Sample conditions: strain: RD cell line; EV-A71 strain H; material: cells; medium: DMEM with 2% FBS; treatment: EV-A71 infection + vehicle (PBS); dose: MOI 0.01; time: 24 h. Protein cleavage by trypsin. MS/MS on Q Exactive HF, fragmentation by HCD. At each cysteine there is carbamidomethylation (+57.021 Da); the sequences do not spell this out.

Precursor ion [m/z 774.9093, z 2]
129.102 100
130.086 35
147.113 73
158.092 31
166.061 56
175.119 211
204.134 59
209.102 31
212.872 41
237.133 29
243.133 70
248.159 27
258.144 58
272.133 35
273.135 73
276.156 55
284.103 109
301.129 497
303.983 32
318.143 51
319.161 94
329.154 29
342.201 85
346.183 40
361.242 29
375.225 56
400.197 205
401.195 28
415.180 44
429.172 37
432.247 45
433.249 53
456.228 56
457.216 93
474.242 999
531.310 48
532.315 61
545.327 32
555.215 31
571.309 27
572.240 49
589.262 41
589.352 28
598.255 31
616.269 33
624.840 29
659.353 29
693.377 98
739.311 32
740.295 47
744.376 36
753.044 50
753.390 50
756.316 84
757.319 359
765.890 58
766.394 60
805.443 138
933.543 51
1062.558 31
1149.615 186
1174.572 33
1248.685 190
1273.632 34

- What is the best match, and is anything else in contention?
  * YHVSEKPYGIVEK: confident, 99%

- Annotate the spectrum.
  - 301.129: b2+
- 400.197: b3+
- 1248.685: y11+
- 1149.615: y10+
- 805.443: y7+
- 129.102: y1-H2O+
- 693.377: y12++
- 342.201: int IVE
- 273.135: a2+
- 147.113: y1+
- 766.394: precursor-NH3++
- 258.144: y2-H2O+
- 765.890: precursor-H2O++
- 375.225: y3+
- 276.156: y2+
- 933.543: y8+
- 318.143: int PYG
- 346.183: y6-NH3++
- 744.376: b6+
- 130.086: y1-NH3+
- 1174.572: b10+
- 616.269: b5+
- 545.327: y5+
- 598.255: b5-H2O+
- 624.840: y11++

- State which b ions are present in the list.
  b2, b3, b5, b6 and b10.

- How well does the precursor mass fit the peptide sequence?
  From the calculated m/z, 774.9065, an error of +3.6 ppm follows.